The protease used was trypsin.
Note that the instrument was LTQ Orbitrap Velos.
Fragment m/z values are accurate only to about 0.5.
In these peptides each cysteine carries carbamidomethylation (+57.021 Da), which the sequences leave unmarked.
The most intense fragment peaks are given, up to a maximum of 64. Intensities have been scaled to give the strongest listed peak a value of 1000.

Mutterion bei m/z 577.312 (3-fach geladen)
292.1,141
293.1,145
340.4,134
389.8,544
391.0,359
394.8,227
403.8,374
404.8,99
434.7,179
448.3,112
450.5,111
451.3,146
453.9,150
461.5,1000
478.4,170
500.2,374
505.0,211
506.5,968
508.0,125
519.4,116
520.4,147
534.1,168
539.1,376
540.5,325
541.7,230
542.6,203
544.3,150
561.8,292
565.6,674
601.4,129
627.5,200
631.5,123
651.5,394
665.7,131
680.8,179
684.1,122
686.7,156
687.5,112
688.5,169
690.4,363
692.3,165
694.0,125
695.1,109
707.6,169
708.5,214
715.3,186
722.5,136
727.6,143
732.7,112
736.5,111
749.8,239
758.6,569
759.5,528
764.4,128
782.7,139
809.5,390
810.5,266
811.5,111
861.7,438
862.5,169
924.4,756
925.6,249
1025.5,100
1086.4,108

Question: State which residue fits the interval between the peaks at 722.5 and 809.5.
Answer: The separation is 87.0, consistent with serine (S) at residue mass 87.0.

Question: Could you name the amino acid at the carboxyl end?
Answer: Lysine (K).

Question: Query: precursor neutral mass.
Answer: Neutral mass = 3 × (m/z − 1.00728) = 1728.914 Da.

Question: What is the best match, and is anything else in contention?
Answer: DVHKQVVDSAYEVIK
Confidence: 99%

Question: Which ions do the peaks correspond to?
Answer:
- y5, 651.5
- y6, 722.5
- y7, 809.5
- y8, 924.4
- y10^2+, 561.8
- y13^2+, 758.6
- y14^3+, 539.1
- b6, 707.6
- b7^2+, 403.8
- b8^2+, 461.5
- b9^2+, 505.0
- b10^2+, 540.5
- b12^2+, 686.7
- y12^2+ or b6-NH3, 690.4
- y8 M+1, 925.6

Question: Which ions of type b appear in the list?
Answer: b6, b7, b8, b9, b10 and b12.

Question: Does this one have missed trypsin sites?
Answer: 1, namely after K4.

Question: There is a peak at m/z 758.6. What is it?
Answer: The ion at m/z 758.6 is y13^2+, corresponding to the last 13 residues (HKQVVDSAYEVIK), charge 2+.

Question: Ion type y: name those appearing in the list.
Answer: y5, y6, y7, y8, y10, y13 and y14.